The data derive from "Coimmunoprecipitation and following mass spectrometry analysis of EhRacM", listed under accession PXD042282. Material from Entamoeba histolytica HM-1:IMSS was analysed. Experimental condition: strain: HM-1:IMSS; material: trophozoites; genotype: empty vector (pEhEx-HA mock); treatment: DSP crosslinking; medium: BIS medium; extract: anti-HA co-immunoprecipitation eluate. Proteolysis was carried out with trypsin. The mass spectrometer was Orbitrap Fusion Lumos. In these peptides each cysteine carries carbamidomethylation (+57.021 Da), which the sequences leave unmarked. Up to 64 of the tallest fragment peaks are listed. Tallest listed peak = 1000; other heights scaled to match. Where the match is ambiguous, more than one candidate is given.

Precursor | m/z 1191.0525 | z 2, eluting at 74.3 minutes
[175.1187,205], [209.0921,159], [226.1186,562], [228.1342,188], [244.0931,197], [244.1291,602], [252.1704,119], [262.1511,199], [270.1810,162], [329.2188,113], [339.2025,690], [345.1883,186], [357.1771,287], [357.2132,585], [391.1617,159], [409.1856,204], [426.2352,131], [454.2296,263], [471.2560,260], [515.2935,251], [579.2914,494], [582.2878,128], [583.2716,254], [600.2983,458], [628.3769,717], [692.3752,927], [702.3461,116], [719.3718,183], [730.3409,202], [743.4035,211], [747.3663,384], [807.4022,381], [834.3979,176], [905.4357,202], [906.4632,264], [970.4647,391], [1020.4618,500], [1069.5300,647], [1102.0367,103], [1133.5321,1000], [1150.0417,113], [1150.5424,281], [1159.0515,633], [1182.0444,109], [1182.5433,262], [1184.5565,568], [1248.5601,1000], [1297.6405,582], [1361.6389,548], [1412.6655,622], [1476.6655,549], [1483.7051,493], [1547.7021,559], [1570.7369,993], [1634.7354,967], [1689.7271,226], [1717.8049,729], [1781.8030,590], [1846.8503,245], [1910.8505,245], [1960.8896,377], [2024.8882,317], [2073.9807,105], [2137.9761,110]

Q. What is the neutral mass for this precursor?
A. Computed: 2380.090 Da. Method: (m/z − 1.00728) × 2.

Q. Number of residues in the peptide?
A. A total of 20 residues.

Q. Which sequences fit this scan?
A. DKLNEFSADIDYYDLGIM[Oxidation]SR
Confidence in the match: 99%

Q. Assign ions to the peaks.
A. 175.12 is y1 | 226.12 is b2-H2O | 228.13 is internal LN | 244.09 is internal NE | 244.13 is b2 | 262.15 is y2 | 329.22 is a3 | 339.20 is b3-H2O | 345.19 is y3-CH4SO | 357.18 is internal LNE | 357.21 is b3 | 391.16 is internal NEF | 409.19 is y3 | 454.23 is b4-NH3 | 471.26 is b4 | 515.29 is y5-CH4SO | 579.29 is y5 | 582.29 is b5-H2O | 583.27 is b5-NH3 | 600.30 is b5 | 628.38 is y6-CH4SO | 692.38 is y6 | 719.37 is a6 | 730.34 is b6-NH3 | 743.40 is y7-CH4SO | 747.37 is b6 | 807.40 is y7 | 834.40 is b7 | 905.44 is b8 | 906.46 is y8-CH4SO | 970.46 is y8 | 1020.46 is b9 | 1069.53 is y9-CH4SO | 1159.05 is p-CH4SO++ | 1182.04 is p-H2O++ | 1182.54 is p-NH3++ | 1184.56 is y10-CH4SO | 1297.64 is y11-CH4SO | 1361.64 is y11 | 1412.67 is y12-CH4SO | 1476.67 is y12 | 1483.71 is y13-CH4SO | 1547.70 is y13 | 1570.74 is y14-CH4SO | 1634.74 is y14 | 1689.73 is b14 | 1717.80 is y15-CH4SO | 1781.80 is y15 | 1846.85 is y16-CH4SO | 1910.85 is y16 | 1960.89 is y17-CH4SO | 2024.89 is y17 | 2073.98 is y18-CH4SO | 2137.98 is y18